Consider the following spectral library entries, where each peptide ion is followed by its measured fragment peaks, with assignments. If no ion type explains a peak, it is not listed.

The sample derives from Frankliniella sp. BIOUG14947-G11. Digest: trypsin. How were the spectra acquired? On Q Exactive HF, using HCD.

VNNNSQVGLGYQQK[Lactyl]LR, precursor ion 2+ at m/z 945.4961
mz=175.119 int=10 <y(1)>
mz=214.118 int=6 <b(2)>
mz=229.092 int=6 <int. NN>
mz=288.202 int=12 <y(2)>
mz=315.163 int=3 <int. SQV>
mz=328.161 int=4 <b(3)>
mz=343.135 int=3 <int. NNN>
mz=442.204 int=3 <b(4)>
mz=444.182 int=3 <int. NNSQ>
mz=488.318 int=5 <y(3)>
mz=529.235 int=4 <b(5)>
mz=616.373 int=9 <y(4)>
mz=639.281 int=4 <b(6)-H2O>
mz=640.266 int=10 <b(6)-NH3>
mz=657.292 int=5 <b(6)>
mz=728.367 int=3 <a(7)>
mz=738.344 int=3 <b(7)-H2O>
mz=739.337 int=8 <b(7)-NH3>
mz=744.434 int=14 <y(5)>
mz=756.359 int=5 <b(7)>
mz=907.495 int=8 <y(6)>
mz=909.435 int=3 <b(9)-NH3>
mz=936.978 int=4 <precursor-NH3++>
mz=964.518 int=58 <y(7)>
mz=1077.600 int=17 <y(8)>
mz=1117.600 int=3 <y(9)-NH3>
mz=1134.623 int=100 <y(9)>
mz=1233.692 int=33 <y(10)>
mz=1361.751 int=12 <y(11)>
mz=1448.782 int=16 <y(12)>
Certainty: fairly confident

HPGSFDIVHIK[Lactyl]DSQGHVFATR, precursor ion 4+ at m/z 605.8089
mz=110.071 int=100 <immonium H>
mz=120.081 int=12 <immonium F>
mz=127.087 int=2 <int. PG-CO>
mz=155.081 int=6 <int. PG>
mz=175.119 int=9 <y(1)>
mz=201.123 int=3 <int. DI-CO>
mz=229.118 int=2 <int. DI>
mz=235.119 int=37 <b(2)>
mz=242.113 int=3 <int. PGS>
mz=251.150 int=4 <int. HI>
mz=274.130 int=3 <b(3)-H2O>
mz=276.167 int=3 <y(2)>
mz=347.204 int=6 <y(3)>
mz=365.703 int=6 <y(6)++>
mz=394.214 int=3 <y(7)++>
mz=427.215 int=4 <b(8)++>
mz=477.584 int=2 <y(12)+++>
mz=494.271 int=30 <y(4)>
mz=495.743 int=5 <b(9)++>
mz=501.759 int=7 <y(9)++>
mz=504.207 int=6 <int. PGSFD>
mz=523.271 int=11 <y(13)+++>
mz=523.605 int=16 <y(13)+++ M+1>
mz=556.294 int=4 <y(14)+++>
mz=559.271 int=4 <y(10)++>
mz=564.277 int=4 <b(15)+++>
mz=571.543 int=24 <y(20)++++>
mz=571.793 int=16 <y(20)++++ M+1>
mz=593.340 int=23 <y(5)>
mz=593.985 int=9 <y(15)+++>
mz=601.304 int=49 <precursor-H2O++++>
mz=601.555 int=61 <precursor-NH3++++>
mz=623.254 int=6 <b(6)-H2O>
mz=641.270 int=4 <b(6)>
mz=659.329 int=13 <y(11)++>
mz=681.352 int=4 <y(17)+++>
mz=700.853 int=3 <b(12)-H2O++>
mz=710.362 int=7 <y(18)+++>
mz=715.871 int=16 <y(12)++>
mz=729.369 int=22 <y(19)+++>
mz=736.336 int=3 <b(7)-H2O>
mz=744.372 int=2 <b(13)-H2O++>
mz=754.350 int=5 <b(7)>
mz=761.720 int=35 <y(20)+++>
mz=784.402 int=16 <y(13)++>
mz=787.418 int=9 <y(7)>
mz=808.396 int=3 <b(14)-H2O++>
mz=833.935 int=6 <y(14)++>
mz=835.406 int=7 <b(8)-H2O>
mz=836.905 int=7 <b(15)-H2O++>
mz=845.912 int=7 <b(15)++>
mz=853.417 int=7 <b(8)>
mz=890.486 int=3 <y(15)++>
mz=947.987 int=4 <y(16)++>
mz=1002.505 int=2 <y(9)>
mz=1065.034 int=3 <y(18)++>
mz=1093.556 int=4 <y(19)++>
mz=1317.660 int=4 <y(11)>
Certainty: fairly confident